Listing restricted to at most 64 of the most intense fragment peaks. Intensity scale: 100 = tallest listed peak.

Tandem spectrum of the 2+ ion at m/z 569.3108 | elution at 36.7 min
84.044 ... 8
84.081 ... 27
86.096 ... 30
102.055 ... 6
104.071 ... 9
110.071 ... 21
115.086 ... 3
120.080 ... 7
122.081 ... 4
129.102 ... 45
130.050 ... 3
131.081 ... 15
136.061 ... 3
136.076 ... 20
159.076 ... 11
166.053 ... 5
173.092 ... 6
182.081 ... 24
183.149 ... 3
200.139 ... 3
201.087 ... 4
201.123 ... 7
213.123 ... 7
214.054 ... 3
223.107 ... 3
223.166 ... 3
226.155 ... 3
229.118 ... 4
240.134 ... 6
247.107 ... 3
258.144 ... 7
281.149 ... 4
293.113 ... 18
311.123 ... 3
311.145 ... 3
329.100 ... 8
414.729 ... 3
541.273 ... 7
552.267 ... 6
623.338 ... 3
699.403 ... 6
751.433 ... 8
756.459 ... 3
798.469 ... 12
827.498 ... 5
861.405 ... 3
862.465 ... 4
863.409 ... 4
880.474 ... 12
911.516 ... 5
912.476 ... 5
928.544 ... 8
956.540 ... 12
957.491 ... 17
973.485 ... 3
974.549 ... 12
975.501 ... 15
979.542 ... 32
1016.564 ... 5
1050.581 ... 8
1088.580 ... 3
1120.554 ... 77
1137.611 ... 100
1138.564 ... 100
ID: SAVEKKLAEY - 0.99
Calculated mass: 1136.6077 Da | Error: -0.6 ppm | Matched intensity: 45% | Bonds covered: 8 of 9 | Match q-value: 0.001 | Taxon: Homo sapiens | Measured neutral mass: 1136.607 Da
Matched peaks:
m/z 182.081: y1
m/z 311.123: y2
m/z 623.338: y5
m/z 751.433: y6
m/z 880.474: y7
m/z 979.542: y8
m/z 1050.581: y9
m/z 159.076: b2
m/z 258.144: b3
m/z 756.459: b7
m/z 827.498: b8
m/z 956.540: b9
m/z 293.113: y2-H2O
m/z 862.465: y7-H2O
m/z 240.134: b3-H2O
m/z 131.081: a2
m/z 928.544: a9
m/z 1137.611: precursor
m/z 84.044: immonium E-H2O
m/z 84.081: immonium K-NH3
m/z 86.096: immonium L/I
m/z 102.055: immonium E
m/z 136.076: immonium Y

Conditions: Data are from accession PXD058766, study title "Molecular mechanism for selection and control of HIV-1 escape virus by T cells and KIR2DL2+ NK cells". Species in the dataset: Homo sapiens and Human immunodeficiency virus 1. Sample details: strain: CD4.221-C*12:02; material: B lymphoblastoid cells; treatment: HIV-1 NL4-3 infection; genotype: virus wild type; time: 3 days post infection; extract: HLA class I peptides (W6/32 immunoprecipitation); fraction: odd fraction pool. No protease digestion was performed before the peptides were measured. Acquired on Q Exactive HF.